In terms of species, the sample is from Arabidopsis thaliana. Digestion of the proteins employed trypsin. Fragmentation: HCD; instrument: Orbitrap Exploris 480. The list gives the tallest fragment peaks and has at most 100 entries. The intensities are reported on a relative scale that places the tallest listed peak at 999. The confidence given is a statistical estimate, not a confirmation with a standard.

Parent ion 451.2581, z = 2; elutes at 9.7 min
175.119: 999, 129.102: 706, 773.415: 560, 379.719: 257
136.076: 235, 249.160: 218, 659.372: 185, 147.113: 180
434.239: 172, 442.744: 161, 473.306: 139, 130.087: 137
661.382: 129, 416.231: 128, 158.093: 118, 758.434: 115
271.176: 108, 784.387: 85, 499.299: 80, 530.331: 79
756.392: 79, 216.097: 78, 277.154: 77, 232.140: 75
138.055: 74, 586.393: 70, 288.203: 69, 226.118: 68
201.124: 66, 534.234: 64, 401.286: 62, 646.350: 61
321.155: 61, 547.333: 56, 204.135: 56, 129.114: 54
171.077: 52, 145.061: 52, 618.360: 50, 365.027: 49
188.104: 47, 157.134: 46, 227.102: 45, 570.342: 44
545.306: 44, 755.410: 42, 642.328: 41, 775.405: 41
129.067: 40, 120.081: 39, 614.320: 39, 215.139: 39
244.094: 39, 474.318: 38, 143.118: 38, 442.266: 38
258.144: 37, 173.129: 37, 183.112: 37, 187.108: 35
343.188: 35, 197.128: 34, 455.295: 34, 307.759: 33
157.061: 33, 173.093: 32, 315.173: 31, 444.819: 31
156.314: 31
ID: KNEELIR - firm
Modifications: none | Elemental formula: C38H68N12O13 | Cleavages seen: 6 of 6
What each peak is: 175.12: y1 | 773.42: y6 | 659.37: y5 | 442.74: prec-NH3²⁺ | 158.09: y1-NH3 | 271.18: y2-NH3 | 530.33: y4 | 756.39: y6-NH3 | 288.20: y2 | 226.12: b2-NH3 | 401.29: y3 | 129.11: R immonium | 755.41: y6-H2O | 614.32: b5